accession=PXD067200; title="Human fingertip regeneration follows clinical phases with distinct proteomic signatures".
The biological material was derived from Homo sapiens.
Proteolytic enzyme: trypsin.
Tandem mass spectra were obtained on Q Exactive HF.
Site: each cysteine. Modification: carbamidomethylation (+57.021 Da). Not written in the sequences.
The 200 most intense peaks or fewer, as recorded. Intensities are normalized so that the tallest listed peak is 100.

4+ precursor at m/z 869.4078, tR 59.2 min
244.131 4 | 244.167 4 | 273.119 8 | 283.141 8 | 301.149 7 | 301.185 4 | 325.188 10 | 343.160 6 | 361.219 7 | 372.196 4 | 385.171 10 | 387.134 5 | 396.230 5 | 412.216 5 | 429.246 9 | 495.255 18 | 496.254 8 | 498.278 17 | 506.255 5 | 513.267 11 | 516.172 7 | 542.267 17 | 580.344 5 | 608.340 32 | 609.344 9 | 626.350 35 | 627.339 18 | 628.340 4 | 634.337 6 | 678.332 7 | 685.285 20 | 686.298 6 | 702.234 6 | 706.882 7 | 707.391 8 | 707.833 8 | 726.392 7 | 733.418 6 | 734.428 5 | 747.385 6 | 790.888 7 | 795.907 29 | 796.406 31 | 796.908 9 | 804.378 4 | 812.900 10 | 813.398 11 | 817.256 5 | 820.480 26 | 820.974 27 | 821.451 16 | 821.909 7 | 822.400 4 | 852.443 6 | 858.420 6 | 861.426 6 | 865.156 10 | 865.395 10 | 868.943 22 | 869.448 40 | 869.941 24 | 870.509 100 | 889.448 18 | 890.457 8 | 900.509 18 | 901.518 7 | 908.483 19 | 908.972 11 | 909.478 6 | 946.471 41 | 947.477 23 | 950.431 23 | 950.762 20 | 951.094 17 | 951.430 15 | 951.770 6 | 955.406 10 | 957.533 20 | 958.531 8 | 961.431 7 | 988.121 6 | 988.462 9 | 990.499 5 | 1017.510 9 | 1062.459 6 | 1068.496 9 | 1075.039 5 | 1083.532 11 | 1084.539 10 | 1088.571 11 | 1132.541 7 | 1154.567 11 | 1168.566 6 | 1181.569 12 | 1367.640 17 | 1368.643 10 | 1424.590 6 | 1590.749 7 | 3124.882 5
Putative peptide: (+42.01)-AVGDKLPECEADDGCPKPPEIAHGYVEHSVR
Estimated confidence: 0.90
Could also be: n/a
Modifications: acetylation on the N-terminus
Formula: C148H228N42O51S2
Precursor mass error: +1.2 ppm
Source protein: Haptoglobin (HP, P00738)
Taxon: Homo sapiens
Observed mass: 3473.602 Da
Peak annotations: 244.131 internal DK, 301.149 internal GDK, 361.219 y3, 385.171 b4, 387.134 internal PEC, 495.255 b5-H2O, 496.254 b5-H2O iso1, 498.278 y4, 513.267 b5, 516.172 internal PECE, 542.267 y9++, 608.340 b6-H2O, 609.344 b6-H2O iso1, 626.350 b6, 634.337 y11++, 678.332 y18+++, 726.392 y6, 747.385 y13++, 795.907 y14++, 796.406 y14++ iso1, 796.908 y14++ iso2, 852.443 b8, 865.156 precursor-NH3++++, 889.448 y7, 890.457 y7 iso1, 908.483 y16++, 946.471 y8, 947.477 y8 iso1, 950.431 y25+++, 950.762 y25+++ iso1, 951.094 y25+++ iso2, 951.430 y25+++ iso3, 988.121 y26+++, 988.462 y26+++ iso1, 1083.532 y9, 1084.539 y9 iso1, 1154.567 y10, 1424.590 b13-H2O